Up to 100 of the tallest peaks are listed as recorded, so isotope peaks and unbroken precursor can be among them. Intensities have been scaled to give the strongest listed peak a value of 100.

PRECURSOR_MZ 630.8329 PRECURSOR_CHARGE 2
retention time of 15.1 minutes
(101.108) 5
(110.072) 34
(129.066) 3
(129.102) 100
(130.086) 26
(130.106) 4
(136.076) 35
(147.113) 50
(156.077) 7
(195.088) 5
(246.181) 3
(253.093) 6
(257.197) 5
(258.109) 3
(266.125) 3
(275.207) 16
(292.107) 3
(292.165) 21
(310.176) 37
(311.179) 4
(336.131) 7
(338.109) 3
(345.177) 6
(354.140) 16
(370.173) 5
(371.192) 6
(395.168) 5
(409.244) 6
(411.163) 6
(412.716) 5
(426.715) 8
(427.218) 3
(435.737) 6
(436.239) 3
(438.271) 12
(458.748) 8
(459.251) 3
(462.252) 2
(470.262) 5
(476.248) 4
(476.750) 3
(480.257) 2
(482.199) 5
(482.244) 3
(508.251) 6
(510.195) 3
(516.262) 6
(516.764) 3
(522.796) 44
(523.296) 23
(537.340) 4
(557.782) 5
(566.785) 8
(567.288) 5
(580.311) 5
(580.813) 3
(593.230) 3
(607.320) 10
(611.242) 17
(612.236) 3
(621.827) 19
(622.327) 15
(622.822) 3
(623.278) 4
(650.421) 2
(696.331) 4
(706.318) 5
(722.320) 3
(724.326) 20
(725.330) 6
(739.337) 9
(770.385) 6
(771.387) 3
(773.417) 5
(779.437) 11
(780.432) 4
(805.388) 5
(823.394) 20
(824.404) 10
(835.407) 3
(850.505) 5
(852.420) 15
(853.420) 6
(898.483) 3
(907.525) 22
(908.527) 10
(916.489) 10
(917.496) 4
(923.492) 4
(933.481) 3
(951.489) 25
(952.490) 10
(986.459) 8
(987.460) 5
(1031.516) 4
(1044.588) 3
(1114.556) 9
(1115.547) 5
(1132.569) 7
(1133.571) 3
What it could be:
1. KTDHGAEIVYK (0.99)
Mods: none
Formula: C56H89N15O18
Monoisotopic mass: 1259.6510 Da
Precursor error: +0.2 ppm
Share of listed intensity explained: 63%
Backbone bonds with an ion: 8 of 10
Source protein: Microtubule-associated protein tau (MAPT, P10636)
Measured neutral mass: 1259.651 Da
Specificity: one end was not made by the enzyme
Stretches of unproven order: G5-E7
Annotation:
129.102 y1-H2O
147.113 y1
310.176 y2
136.076 imm Y
110.072 imm H
130.086 y1-NH3
951.489 b9
292.165 y2-H2O
621.827 p-H2O++
354.140 int TDH
852.420 b8
622.327 p-H2O++ isotope
779.437 y7
952.490 b9 isotope
916.489 y8
1114.556 b10
739.337 b7
458.748 y8++
426.715 b8++
566.785 y10++
336.131 int TDH-H2O
1132.569 y10
345.177 b3
371.192 int GAEI
409.244 y3
516.262 y9++
411.163 int TDHG
253.093 int DH
853.420 b8 isotope
567.288 y10++ isotope
395.168 int HGAE
370.173 b7++
101.108 a1
195.088 int HG
557.782 b10++
1031.516 y9
476.248 b9++
130.106 y1-H2O isotope
311.179 y2 isotope
917.496 y8 isotope
923.492 a9
1133.571 y10 isotope
459.251 y8++ isotope
933.481 b9-H2O
258.109 int GAE
476.750 b9++ isotope
427.218 b8++ isotope
266.125 int HGA
898.483 y8-H2O
129.066 int GA
516.764 y9++ isotope

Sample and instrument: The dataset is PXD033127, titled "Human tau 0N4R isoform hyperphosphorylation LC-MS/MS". This one is from Homo sapiens. Sample details: material: recombinant tau 0N4R protein; genotype: wild type tau; treatment: PKA then GSK-3beta phosphorylation. The protease used was trypsin. The peptides were measured on Q Exactive.